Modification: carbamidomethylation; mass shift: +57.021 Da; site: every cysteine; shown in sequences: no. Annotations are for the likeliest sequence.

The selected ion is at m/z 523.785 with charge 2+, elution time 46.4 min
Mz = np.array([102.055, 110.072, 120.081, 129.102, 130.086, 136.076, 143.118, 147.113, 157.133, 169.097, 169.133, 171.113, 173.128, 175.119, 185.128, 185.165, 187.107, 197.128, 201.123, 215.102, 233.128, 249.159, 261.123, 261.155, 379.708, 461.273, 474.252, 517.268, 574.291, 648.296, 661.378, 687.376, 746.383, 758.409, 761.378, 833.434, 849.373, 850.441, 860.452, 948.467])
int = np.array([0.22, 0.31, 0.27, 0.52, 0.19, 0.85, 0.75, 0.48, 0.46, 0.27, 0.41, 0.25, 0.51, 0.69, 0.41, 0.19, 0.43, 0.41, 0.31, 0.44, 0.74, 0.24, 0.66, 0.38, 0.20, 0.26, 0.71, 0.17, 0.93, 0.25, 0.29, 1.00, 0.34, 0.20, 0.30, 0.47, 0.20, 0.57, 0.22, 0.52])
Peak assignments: 147.113 (y(1)+), 517.268 (y(5)+), 574.291 (y(6)+), 687.376 (y(7)+), 850.441 (y(8)+), 474.252 (y(9)++), 197.128 (b(2)+), 129.102 (y(1)-H2O+), 130.086 (y(1)-NH3+), 201.123 (y(2)-NH3+), 169.133 (a(2)+), 136.076 (imm(Y))
Putative peptide: VPYLGGQNAK [firm]
Modifications: none
Formula: C47H75N13O14
Monoisotopic mass: 1045.5556 Da
Explained intensity: 38%
Bonds covered: 6 of 9
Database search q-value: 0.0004
Measured neutral mass: 1045.555 Da

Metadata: Enzyme: trypsin. MS2 spectra: HCD, acquired on Q Exactive HF.